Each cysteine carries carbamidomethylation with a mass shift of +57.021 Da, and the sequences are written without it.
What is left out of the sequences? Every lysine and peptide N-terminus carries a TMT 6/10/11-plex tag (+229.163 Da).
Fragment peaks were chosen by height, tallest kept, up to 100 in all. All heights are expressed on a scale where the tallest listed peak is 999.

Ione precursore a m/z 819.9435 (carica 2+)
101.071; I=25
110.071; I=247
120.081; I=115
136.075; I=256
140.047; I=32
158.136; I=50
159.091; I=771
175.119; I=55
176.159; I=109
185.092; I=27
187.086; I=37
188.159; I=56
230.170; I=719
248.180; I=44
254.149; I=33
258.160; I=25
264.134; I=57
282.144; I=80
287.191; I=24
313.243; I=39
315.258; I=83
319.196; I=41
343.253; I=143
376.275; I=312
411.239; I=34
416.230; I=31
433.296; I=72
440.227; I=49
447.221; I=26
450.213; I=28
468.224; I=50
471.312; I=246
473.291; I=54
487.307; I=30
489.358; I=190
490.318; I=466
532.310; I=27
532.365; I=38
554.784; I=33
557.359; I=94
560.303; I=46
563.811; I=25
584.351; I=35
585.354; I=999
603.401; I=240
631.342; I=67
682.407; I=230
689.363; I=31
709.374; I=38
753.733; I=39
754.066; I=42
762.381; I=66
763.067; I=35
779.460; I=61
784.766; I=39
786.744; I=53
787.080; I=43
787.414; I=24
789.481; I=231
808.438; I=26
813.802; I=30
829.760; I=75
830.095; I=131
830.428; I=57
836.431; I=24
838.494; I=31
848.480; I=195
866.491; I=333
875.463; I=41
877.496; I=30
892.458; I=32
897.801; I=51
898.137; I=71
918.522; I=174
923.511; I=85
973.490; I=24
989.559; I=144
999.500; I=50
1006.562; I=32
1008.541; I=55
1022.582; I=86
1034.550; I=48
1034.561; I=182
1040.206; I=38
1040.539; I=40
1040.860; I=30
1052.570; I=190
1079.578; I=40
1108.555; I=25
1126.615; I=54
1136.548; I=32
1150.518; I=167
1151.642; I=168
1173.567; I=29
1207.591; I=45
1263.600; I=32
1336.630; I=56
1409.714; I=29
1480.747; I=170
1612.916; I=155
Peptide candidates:
1. GCLAMLCDLK (90%)
Modifications: only the fixed ones
Theoretical neutral mass: 1637.8709 Da
Matched intensity: 18%
Cleavages seen: 8 of 9
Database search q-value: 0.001
Protein: Phosphodiesterase (NEMVEDRAFT_v1g110219, A7S9Q1)
Location: 534-543
Precursor neutral mass: 1637.872 Da
Order taken from the database: C7-D8
Annotation: {"tag ion": 230.17, "b(1)": 287.19, "y(1)": 376.28, "b(2)": 447.22, "y(2)": 489.36, "a(3)": 532.31, "b(3)": 560.30, "b(4)": 631.34, "b(5)": 762.38, "b(6)": 875.46, "y(5)": 877.50, "y(6)": 1008.54, "y(7)": 1079.58, "b(8)": 1150.52, "b(9)": 1263.60}

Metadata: The sample analysed here came from Nematostella vectensis. The enzyme used for digestion was trypsin. The mass spectrometer used for acquisition was Q Exactive.